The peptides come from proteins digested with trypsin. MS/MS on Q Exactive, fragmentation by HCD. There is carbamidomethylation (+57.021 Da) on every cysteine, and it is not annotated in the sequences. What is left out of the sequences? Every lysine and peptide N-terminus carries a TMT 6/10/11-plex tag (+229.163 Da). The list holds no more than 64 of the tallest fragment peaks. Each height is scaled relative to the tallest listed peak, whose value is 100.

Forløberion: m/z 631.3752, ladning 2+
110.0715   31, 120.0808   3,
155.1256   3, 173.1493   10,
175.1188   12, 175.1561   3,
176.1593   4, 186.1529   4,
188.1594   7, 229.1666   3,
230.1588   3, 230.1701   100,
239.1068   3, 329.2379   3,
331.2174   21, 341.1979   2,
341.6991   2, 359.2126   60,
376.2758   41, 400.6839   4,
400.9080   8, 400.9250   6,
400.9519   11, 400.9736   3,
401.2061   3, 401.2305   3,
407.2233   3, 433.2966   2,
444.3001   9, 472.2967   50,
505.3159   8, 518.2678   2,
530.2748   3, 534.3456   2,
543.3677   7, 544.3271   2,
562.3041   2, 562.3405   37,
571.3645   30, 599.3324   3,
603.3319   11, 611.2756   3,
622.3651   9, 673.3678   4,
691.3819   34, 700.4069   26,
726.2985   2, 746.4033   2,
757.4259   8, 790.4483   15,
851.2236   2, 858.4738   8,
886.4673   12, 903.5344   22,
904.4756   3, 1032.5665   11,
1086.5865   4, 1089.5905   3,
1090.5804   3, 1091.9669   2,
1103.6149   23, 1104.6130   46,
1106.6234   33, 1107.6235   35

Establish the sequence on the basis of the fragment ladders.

The neutral mass is 1260.736 Da for the 2+ precursor at m/z 631.3752.

y ladder (C-terminus first), start = water + proton (19.018):
y1 376.2758: +357.2580 = K(+229.16)
y2 505.3159: +129.0401 = E
y3 562.3405: +57.0246 = G
y4 691.3819: +129.0414 = E
y5 790.4483: +99.0664 = V
y6 903.5344: +113.0861 = L/I
From the final y ion to the whole peptide (MH+): 358.21 = E with the terminal +229.16

b series, reading in from the N-terminus, initial value a proton (1.007):
b1 359.2126: +358.2053 = E with the terminal +229.16
b2 472.2967: +113.0841 = L/I
b3 571.3645: +99.0678 = V
b4 700.4069: +129.0424 = E
b5 757.4259: +57.0190 = G
b6 886.4673: +129.0414 = E
How far from the last b ion to MH+ minus water? 357.27 = K(+229.16)

ELVEGEK is the matched peptide, and its calculated mass is 1260.733 Da. The steps do not tell L from I, so the letters chosen there are not shown by the ladders.

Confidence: 0.99
Matched peaks: tag ion (230.1701), a1 (331.2174), b1 (359.2126), y1 (376.2758), a2 (444.3001), b2 (472.2967), y2 (505.3159), a3 (543.3677), y3-H2O (544.3271), y3 (562.3405), b3 (571.3645), prec-H2O++ (622.3651), y4-H2O (673.3678), y4 (691.3819), b4 (700.4069), b5 (757.4259), y5 (790.4483), a6 (858.4738), b6 (886.4673), y6 (903.5344)